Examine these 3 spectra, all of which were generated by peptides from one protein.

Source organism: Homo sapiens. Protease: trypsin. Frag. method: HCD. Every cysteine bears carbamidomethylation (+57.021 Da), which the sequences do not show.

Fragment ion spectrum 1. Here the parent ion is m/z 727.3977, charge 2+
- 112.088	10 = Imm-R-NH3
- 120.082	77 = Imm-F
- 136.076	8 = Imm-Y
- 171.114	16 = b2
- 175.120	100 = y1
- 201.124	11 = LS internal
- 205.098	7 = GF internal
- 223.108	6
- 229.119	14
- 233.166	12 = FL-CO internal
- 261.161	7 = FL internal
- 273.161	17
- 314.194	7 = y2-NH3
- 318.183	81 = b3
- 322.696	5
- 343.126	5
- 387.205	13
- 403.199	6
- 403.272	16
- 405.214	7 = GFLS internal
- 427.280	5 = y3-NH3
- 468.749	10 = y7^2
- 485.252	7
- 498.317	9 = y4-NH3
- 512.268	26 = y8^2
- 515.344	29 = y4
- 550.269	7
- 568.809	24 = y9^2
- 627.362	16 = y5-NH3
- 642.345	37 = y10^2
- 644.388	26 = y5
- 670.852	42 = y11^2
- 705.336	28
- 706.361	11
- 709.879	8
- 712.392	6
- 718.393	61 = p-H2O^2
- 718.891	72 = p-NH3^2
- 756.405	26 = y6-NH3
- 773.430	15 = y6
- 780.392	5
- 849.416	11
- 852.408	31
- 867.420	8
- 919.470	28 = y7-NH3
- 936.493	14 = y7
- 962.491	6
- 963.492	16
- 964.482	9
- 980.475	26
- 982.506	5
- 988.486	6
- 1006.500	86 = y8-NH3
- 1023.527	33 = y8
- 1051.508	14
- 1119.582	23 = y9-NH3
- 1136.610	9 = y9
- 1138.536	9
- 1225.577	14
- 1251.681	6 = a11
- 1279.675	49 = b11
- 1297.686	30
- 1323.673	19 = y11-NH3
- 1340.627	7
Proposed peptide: IGFLSYEEALRR - 0.99

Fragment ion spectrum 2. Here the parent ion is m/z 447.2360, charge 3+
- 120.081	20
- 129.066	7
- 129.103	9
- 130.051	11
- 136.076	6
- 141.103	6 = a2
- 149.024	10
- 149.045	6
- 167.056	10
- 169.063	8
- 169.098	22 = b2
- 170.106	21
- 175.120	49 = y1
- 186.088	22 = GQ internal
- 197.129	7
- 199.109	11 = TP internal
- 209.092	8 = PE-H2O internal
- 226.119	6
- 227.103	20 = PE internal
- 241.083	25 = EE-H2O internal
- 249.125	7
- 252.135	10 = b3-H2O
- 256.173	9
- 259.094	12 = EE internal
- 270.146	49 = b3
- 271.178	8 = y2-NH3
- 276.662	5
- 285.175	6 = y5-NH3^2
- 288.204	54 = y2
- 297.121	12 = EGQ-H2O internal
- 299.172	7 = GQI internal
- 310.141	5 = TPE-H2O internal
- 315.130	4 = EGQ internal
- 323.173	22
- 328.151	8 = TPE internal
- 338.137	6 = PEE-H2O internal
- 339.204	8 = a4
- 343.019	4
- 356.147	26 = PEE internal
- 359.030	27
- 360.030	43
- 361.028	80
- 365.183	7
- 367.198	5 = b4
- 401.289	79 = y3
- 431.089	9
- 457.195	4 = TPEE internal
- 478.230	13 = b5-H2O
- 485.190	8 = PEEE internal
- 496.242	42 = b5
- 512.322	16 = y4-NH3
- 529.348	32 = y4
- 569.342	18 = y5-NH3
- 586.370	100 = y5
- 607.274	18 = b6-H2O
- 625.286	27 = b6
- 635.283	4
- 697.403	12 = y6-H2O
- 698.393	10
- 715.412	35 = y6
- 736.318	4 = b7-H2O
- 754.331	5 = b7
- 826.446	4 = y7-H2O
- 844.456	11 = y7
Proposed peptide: PATPEEEGQIIR - 0.99

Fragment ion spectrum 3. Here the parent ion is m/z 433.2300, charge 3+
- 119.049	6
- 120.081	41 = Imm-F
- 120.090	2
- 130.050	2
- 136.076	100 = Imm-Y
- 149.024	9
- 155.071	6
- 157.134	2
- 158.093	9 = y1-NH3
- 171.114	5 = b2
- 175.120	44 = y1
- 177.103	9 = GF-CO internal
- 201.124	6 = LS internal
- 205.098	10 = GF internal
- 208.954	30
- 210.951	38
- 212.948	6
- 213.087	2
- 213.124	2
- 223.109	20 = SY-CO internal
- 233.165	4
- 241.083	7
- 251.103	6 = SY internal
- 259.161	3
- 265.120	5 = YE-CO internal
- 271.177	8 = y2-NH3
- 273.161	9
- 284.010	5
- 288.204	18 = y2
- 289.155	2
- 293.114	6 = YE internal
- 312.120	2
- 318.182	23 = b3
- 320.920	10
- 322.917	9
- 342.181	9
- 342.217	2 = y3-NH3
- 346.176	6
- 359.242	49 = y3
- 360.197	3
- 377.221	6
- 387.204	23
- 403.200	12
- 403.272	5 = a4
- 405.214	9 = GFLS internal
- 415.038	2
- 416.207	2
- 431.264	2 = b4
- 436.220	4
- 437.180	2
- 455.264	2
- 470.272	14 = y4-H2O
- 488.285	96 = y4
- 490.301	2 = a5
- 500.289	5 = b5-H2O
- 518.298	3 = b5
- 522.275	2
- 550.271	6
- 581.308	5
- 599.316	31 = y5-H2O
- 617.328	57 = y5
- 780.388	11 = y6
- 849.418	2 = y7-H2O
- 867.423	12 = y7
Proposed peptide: IGFLSYEEALR - 0.90

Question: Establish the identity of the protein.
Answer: Ubiquitin carboxyl-terminal hydrolase 32 (USP32, Q8NFA0).